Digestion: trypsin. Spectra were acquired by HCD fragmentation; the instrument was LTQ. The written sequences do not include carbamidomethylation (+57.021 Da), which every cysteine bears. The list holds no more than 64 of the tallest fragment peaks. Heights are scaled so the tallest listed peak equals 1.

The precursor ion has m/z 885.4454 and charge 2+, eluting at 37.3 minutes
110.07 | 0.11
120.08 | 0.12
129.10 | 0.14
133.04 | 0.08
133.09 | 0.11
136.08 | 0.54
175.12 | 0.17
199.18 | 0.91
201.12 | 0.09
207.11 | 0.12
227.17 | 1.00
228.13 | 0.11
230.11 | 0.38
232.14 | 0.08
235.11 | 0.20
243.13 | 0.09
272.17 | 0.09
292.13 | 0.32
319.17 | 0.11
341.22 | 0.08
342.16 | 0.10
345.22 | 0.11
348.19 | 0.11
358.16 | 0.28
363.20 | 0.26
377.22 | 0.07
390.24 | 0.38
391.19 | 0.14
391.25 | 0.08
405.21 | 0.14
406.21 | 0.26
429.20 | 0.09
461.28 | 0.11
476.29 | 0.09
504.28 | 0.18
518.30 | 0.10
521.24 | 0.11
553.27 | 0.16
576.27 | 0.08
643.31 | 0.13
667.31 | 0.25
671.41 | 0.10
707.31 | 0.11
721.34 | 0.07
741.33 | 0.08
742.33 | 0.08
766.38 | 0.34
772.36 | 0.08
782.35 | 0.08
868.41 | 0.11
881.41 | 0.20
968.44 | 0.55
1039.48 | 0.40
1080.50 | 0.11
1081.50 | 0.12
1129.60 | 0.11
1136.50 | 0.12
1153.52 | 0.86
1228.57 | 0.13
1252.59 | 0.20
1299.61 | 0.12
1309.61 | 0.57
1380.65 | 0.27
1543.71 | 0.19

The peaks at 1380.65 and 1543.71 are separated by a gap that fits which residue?
The difference is 163.06, which corresponds to tyrosine (Y), residue mass 163.06.

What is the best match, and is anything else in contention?
IIYAGVNASDVNFSSGR (high, 99%)

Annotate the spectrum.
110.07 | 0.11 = none
120.08 | 0.12 = immonium F
129.10 | 0.14 = none
133.04 | 0.08 = none
133.09 | 0.11 = none
136.08 | 0.54 = immonium Y
175.12 | 0.17 = y1+
199.18 | 0.91 = a2+
201.12 | 0.09 = none
207.11 | 0.12 = int(YA-CO)
227.17 | 1.00 = b2+
228.13 | 0.11 = int(AGV)
230.11 | 0.38 = none
232.14 | 0.08 = y2+
235.11 | 0.20 = int(YA)
243.13 | 0.09 = none
272.17 | 0.09 = none
292.13 | 0.32 = int(YAG)
319.17 | 0.11 = y3+
341.22 | 0.08 = none
342.16 | 0.10 = none
345.22 | 0.11 = none
348.19 | 0.11 = int(IYA)
358.16 | 0.28 = none
363.20 | 0.26 = none
377.22 | 0.07 = none
390.24 | 0.38 = b3+
391.19 | 0.14 = none
391.25 | 0.08 = none
405.21 | 0.14 = int(IYAG)
406.21 | 0.26 = y4+
429.20 | 0.09 = none
461.28 | 0.11 = b4+
476.29 | 0.09 = none
504.28 | 0.18 = none
518.30 | 0.10 = b5+
521.24 | 0.11 = none
553.27 | 0.16 = y5+
576.27 | 0.08 = none
643.31 | 0.13 = none
667.31 | 0.25 = y6+
671.41 | 0.10 = none
707.31 | 0.11 = none
721.34 | 0.07 = none
741.33 | 0.08 = none
742.33 | 0.08 = none
766.38 | 0.34 = y7+
772.36 | 0.08 = y15++
782.35 | 0.08 = none
868.41 | 0.11 = none
881.41 | 0.20 = y8+
968.44 | 0.55 = y9+
1039.48 | 0.40 = y10+
1080.50 | 0.11 = none
1081.50 | 0.12 = none
1129.60 | 0.11 = none
1136.50 | 0.12 = y11-NH3+
1153.52 | 0.86 = y11+
1228.57 | 0.13 = none
1252.59 | 0.20 = y12+
1299.61 | 0.12 = none
1309.61 | 0.57 = y13+
1380.65 | 0.27 = y14+
1543.71 | 0.19 = y15+

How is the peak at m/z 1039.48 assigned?
The ion observed at m/z 1039.48 is y10+. It represents the last 10 residues (ASDVNFSSGR), charge 1+.

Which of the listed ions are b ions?
b2, b3, b4 and b5.

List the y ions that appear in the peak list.
y1, y2, y3, y4, y5, y6, y7, y8, y9, y10, y11, y12, y13, y14 and y15.

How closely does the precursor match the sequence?
Computed m/z 885.4445, giving +1.0 ppm error.